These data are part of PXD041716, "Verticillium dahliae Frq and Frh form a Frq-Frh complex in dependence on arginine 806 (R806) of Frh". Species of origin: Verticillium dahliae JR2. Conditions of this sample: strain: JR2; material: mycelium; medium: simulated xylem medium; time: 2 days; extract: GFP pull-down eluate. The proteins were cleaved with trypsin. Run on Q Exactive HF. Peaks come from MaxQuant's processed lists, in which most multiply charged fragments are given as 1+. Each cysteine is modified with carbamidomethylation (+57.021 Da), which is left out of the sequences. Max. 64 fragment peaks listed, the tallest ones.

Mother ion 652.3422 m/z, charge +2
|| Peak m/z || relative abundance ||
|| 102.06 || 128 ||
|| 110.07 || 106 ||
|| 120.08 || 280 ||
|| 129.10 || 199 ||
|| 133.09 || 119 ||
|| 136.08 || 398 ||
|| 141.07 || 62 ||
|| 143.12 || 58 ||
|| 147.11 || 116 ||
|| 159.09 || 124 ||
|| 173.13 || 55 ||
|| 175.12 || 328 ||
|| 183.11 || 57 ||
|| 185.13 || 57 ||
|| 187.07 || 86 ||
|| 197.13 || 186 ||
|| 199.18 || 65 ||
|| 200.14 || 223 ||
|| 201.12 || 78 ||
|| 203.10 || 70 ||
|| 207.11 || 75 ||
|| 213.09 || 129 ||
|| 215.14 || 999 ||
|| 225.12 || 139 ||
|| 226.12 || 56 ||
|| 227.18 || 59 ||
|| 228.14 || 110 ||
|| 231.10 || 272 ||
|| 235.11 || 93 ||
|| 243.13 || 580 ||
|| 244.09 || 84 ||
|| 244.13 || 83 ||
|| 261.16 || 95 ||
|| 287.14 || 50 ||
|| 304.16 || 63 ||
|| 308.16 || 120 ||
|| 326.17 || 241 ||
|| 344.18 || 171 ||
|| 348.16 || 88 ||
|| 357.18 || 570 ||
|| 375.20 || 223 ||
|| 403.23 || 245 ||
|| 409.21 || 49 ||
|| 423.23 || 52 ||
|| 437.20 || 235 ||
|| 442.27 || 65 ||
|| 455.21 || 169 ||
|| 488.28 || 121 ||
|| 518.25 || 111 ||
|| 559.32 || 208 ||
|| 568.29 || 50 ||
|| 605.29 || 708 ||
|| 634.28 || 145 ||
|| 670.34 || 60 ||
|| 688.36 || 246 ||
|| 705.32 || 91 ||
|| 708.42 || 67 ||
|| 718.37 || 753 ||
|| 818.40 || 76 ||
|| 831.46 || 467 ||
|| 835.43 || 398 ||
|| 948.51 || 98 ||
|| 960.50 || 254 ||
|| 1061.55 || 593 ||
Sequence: ELTELLSDVER, probability 0.99
Mods: none
Monoisotopic mass: 1302.6667 Da
Intensity explained: 55%
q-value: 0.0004
Species: Verticillium dahliae
Stretches of unproven order: E1-L2
Fragment ions: 215.14: a2+, 718.37: y6+, 605.29: y5+, 1061.55: y9+, 243.13: b2+, 831.46: y7+, 175.12: y1+, 231.10: int(TE), 960.50: y8+, 403.23: y3+, 326.17: b3-H2O+, 344.18: b3+, 455.21: b4-H2O+, 225.12: b2-H2O+, 213.09: int(TE-H2O), 102.06: a1+, 518.25: y4+, 201.12: int(LS), 203.10: int(TE-CO), 199.18: int(LL-CO), 304.16: y2+, 227.18: int(LL), 183.11: int(LS-H2O), 173.13: int(LS-CO), 568.29: b5-H2O+